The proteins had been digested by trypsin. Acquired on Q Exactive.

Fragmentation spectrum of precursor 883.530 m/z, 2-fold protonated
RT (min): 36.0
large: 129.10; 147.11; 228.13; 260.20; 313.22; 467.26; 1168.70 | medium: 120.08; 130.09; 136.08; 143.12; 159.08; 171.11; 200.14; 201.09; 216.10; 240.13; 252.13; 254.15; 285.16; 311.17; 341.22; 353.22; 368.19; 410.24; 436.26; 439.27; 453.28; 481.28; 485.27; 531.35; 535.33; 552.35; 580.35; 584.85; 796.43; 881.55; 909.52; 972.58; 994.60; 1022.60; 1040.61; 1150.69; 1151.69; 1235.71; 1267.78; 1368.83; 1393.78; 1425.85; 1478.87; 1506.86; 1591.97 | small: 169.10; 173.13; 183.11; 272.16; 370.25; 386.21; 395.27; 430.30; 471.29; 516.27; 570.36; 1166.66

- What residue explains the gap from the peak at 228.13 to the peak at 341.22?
  Gap: 113.09 | Match: leucine or isoleucine (L/I) | Residue mass: 113.08

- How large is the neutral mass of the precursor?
  Subtract 1.00728 from the m/z and multiply the result by 2: 1765.045 Da.

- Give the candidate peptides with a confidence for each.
  IGGIGTVPVGRVETGIIK (99%)

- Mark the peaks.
  129.10 (y1-H2O); 130.09 (y1-NH3); 143.12 (a2); 147.11 (y1); 159.08 (internal GT); 171.11 (b2); 200.14 (a3); 228.13 (b3); 254.15 (internal PVG); 260.20 (y2); 272.16 (internal IGT); 285.16 (internal GGIG); 313.22 (a4); 341.22 (b4); 353.22 (internal VPVG); 430.30 (y4); 481.28 (b6-H2O); 531.35 (y5); 580.35 (b7-H2O); 584.85 (y11^2+); 972.58 (y9); 1150.69 (y11-H2O); 1151.69 (y11-H2O isotope); 1168.70 (y11); 1235.71 (b13); 1267.78 (y12); 1393.78 (b15); 1425.85 (y14); 1478.87 (a16); 1506.86 (b16)

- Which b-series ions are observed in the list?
  b2, b3, b4, b13, b15 and b16.

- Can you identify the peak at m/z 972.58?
  The peak at m/z 972.58 belongs to y9, i.e. the last 9 residues (GRVETGIIK), charge 1+.

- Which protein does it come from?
  Elongation factor 1-alpha (AA0117_g7114, A0A177DU31, Alternaria alternata), residues 253 to 270 (shared; other genes: 11).

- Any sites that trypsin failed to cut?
  1, C-terminal to R11.